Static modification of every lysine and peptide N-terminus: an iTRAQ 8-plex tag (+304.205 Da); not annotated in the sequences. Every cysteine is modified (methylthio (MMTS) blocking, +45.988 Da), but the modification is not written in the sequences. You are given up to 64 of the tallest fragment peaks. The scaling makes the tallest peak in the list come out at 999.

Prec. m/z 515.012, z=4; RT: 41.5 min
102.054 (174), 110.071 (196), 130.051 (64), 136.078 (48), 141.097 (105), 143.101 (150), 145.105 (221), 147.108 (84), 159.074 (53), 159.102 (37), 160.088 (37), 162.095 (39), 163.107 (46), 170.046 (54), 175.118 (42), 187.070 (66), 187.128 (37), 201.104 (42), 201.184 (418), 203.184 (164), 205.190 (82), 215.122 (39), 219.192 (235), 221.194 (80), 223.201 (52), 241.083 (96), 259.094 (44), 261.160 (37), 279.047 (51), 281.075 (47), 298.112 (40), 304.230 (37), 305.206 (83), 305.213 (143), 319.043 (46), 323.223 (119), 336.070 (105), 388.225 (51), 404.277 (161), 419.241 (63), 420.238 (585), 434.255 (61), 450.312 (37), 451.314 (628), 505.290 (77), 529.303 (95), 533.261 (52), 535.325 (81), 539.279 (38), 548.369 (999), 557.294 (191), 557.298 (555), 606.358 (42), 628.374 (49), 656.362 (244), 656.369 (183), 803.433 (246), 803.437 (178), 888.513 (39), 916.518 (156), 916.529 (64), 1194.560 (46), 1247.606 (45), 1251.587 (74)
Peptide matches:
1. DHVFLCEGEEPK [high]
Calculated monoisotopic mass: 2056.0219 Da
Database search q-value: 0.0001
Source protein: Jupiter microtubule associated homolog 2 (JPT2, Q9H910)
Stretches of unproven order: none
Ions assigned: 102.054 = imm E; 110.071 = imm H; 159.074 = internal EG-CO; 187.070 = internal EG; 241.083 = internal EE-H2O; 259.094 = internal EE; 261.160 = internal FL; 279.047 = internal CE; 305.213 = intact tag; 336.070 = internal CEG; 420.238 = b1; 451.314 = y1; 529.303 = a2; 533.261 = b6++; 539.279 = b2-H2O; 548.369 = y2; 557.298 = b2; 628.374 = a3; 656.369 = b3; 803.437 = b4; 916.518 = b5; 1194.560 = b7; 1251.587 = b8

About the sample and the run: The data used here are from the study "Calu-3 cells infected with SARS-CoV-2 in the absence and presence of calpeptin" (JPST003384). Taxonomy: Homo sapiens. Conditions of this sample: strain: Calu-3; material: cells. The proteins were cleaved with trypsin. The spectra were recorded on TripleTOF 5600.